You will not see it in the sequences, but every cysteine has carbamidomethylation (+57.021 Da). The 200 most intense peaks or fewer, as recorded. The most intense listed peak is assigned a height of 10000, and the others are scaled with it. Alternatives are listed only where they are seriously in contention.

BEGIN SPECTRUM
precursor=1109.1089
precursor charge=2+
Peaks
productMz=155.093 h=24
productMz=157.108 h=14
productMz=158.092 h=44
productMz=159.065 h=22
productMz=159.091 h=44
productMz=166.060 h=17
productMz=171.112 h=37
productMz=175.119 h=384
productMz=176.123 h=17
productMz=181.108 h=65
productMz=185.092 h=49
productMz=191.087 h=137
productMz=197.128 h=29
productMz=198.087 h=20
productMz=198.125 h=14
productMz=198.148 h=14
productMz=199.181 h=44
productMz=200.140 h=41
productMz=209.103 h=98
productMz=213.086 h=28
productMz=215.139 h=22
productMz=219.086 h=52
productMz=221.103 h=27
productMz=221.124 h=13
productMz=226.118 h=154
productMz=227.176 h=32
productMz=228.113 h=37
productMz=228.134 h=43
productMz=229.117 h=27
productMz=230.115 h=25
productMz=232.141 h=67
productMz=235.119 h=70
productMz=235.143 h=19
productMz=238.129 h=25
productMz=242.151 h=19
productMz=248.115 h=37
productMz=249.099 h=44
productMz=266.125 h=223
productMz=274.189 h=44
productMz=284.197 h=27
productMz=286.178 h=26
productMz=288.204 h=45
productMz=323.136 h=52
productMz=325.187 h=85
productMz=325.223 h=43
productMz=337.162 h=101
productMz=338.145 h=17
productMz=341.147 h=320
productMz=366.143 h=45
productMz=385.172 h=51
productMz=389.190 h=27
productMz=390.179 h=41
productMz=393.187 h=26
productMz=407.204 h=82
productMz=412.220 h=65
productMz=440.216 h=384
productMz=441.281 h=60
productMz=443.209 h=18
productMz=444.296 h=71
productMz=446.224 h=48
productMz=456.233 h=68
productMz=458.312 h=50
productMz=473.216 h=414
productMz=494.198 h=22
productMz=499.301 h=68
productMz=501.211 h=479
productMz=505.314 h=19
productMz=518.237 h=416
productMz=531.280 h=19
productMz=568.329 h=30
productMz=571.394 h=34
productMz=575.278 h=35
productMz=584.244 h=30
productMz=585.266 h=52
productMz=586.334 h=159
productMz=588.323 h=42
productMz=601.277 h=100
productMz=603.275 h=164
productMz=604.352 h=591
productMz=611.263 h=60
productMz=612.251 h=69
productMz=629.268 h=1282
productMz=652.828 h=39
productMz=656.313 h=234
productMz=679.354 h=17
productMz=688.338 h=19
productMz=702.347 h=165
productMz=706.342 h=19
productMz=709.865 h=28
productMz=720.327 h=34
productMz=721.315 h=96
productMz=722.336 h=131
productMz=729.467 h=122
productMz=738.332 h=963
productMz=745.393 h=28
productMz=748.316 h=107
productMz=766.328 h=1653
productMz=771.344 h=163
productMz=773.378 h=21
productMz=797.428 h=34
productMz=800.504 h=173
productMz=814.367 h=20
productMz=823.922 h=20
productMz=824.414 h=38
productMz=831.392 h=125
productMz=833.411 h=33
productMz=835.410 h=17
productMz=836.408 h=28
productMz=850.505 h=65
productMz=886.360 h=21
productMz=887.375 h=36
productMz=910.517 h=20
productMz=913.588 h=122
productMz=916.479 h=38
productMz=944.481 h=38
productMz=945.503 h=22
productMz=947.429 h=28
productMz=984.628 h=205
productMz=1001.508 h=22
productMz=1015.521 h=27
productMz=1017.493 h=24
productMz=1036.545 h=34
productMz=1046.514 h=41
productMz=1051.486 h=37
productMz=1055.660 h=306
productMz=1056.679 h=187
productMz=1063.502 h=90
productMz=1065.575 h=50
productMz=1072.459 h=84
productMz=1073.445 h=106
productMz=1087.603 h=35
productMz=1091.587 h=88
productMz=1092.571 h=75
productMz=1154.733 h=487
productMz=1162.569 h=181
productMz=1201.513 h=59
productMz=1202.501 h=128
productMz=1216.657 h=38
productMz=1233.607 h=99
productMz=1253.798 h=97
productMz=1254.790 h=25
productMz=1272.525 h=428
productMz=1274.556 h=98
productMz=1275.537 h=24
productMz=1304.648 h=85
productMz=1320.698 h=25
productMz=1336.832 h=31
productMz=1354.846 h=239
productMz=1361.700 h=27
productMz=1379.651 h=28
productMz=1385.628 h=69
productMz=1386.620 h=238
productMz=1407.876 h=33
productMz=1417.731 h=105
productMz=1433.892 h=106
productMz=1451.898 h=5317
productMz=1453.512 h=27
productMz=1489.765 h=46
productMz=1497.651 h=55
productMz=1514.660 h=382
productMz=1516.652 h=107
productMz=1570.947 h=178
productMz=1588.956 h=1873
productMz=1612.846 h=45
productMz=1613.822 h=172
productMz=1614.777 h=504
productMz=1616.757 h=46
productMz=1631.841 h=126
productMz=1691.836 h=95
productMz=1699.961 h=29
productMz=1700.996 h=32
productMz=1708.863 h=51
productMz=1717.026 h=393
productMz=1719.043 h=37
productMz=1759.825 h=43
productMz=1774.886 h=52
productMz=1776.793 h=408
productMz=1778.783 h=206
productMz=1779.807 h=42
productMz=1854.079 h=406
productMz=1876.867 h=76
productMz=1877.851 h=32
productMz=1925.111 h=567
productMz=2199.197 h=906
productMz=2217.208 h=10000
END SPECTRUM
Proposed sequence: YEAHQHPTVVAAIAGTLALVR
Reliability: secure
Theoretical neutral mass: 2216.2066 Da
Intensity explained: 46%
Cleavages seen: 17 of 20
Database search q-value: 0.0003
Protein match: DUF6895 domain-containing protein (SRIMR7_36805, A0ABY3ZC97)
Position in protein: 281-301
Ion assignments:
175.119: y1
274.189: y2
458.312: y4
571.394: y5
729.467: y7
800.504: y8
913.588: y9
984.628: y10
1055.660: y11
1154.733: y12
1253.798: y13
1354.846: y14
1451.898: y15
1588.956: y16
1717.026: y17
1854.079: y18
1925.111: y19
501.211: b4
629.268: b5
766.328: b6
1063.502: b9
1162.569: b10
1233.607: b11
1304.648: b12
652.828: b12^2
1417.731: b13
823.922: b16^2
157.108: y1-H2O
158.092: y1-NH3
441.281: y4-NH3
1336.832: y14-H2O
1433.892: y15-H2O
1570.947: y16-H2O
850.505: y17-NH3^2
611.263: b5-H2O
612.251: b5-NH3
748.316: b6-H2O
473.216: a4
601.277: a5
738.332: a6
171.112: VA internal
181.108: AH-CO internal
197.128: TL-H2O internal
209.103: AH internal
215.139: TL internal
230.115: AGT internal
235.119: HP internal
238.129: HQ-CO internal
242.151: VAA internal
266.125: HQ internal
284.197: ALV internal
286.178: TLA internal
337.162: AHQ internal
338.145: EAH internal
176.123: y1 iso1

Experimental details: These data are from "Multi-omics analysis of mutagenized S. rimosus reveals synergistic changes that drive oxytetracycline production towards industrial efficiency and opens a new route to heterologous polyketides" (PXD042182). The sample is from Streptomyces rimosus subsp. rimosus. Sample conditions: material: cells. For digestion, trypsin was used. The mass spectrometer was Q Exactive HF. These are deconvoluted peaks, so an ion of higher charge, the precursor included, can appear at its 1+ m/z.